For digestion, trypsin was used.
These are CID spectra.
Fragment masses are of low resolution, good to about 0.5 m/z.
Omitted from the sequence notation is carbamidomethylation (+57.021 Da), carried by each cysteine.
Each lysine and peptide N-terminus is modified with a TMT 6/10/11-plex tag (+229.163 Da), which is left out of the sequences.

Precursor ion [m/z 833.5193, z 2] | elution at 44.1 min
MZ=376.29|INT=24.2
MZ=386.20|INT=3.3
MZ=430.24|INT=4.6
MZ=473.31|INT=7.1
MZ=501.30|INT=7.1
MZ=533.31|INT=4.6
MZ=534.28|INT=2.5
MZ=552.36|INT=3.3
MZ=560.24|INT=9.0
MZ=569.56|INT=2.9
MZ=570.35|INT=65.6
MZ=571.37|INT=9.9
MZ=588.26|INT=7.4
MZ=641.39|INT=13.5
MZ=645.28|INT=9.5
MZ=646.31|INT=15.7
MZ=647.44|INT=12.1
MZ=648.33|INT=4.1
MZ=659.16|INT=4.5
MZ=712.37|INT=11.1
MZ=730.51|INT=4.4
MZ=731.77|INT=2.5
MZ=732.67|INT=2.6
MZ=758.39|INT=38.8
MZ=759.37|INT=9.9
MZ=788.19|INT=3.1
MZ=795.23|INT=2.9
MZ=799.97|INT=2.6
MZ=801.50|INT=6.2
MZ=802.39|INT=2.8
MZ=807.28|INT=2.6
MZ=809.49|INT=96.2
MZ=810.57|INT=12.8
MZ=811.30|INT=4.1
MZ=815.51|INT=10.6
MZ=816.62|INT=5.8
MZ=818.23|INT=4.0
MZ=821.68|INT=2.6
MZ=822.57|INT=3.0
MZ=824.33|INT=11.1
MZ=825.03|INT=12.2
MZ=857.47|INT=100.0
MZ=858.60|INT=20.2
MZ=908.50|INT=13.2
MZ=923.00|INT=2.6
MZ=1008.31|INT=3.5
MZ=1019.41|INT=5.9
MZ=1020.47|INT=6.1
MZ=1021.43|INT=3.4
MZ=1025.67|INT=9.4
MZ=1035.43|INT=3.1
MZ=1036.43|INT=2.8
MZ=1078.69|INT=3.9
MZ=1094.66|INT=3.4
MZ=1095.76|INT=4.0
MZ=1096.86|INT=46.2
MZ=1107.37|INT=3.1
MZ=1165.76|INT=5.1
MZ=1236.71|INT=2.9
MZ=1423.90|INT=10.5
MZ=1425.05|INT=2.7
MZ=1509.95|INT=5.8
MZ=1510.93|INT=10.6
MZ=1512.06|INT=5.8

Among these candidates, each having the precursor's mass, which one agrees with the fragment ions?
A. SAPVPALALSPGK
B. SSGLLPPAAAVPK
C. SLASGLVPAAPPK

SLASGLVPAAPPK, option C.

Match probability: 0.99
Peak assignments: {"376.29": "y1", "430.24": "b2", "501.30": "b3", "552.36": "y3-H2O", "560.24": "a4", "570.35": "y3", "571.37": "y3 isotope", "588.26": "b4", "641.39": "y4", "645.28": "b5", "712.37": "y5", "730.51": "a6", "758.39": "b6", "759.37": "b6 isotope", "809.49": "y6", "810.57": "y6 isotope", "824.33": "p-H2O++", "857.47": "b7", "858.60": "b7 isotope", "908.50": "y7", "1025.67": "b9", "1236.71": "y11"}